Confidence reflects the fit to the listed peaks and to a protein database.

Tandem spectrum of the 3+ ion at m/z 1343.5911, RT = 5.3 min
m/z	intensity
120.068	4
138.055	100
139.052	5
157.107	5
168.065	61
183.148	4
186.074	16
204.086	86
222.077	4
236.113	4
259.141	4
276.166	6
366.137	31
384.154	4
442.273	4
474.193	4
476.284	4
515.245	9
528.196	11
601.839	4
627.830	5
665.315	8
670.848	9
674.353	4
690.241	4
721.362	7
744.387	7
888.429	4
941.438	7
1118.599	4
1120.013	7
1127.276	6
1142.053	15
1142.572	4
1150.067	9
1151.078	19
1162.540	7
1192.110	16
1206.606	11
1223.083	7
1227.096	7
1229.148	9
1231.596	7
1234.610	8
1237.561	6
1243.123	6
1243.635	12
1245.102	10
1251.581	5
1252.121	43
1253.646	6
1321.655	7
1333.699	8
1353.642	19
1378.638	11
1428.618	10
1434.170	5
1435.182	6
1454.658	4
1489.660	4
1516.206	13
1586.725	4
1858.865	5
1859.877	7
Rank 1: (tmtpro)-HENTSSSPIQYEFSLTR, glycosylated (about 1728 Da of glycan, composition uncertain), taking the precursor as the M+1 isotope peak (prob. 90%)
Observed mass: 4027.751 Da
Ion assignments:
138.055 → ox HexNAc fragment
157.107 → y1-H2O
168.065 → ox HexNAc-2H2O
186.074 → ox HexNAc-H2O
204.086 → ox HexNAc
259.141 → y2-NH3
276.166 → y2
366.137 → ox HexHexNAc
442.273 → b1
476.284 → y4
515.245 → b7-H2O++
528.196 → ox Hex2HexNAc
670.848 → y11++
1252.121 → Y1++
1253.646 → y10
1353.642 → Y2++
1858.865 → y16
1859.877 → y16 isotope

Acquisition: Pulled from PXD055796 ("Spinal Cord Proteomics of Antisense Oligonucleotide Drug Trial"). In terms of species, the sample is from Homo sapiens. Recorded for this sample: run type: fraction series; material: spinal cord tissue; extract: high-pH reversed-phase peptide fraction; fraction: 62. Enzyme: trypsin. Peptides were fragmented with HCD and the spectra were recorded on Orbitrap Astral.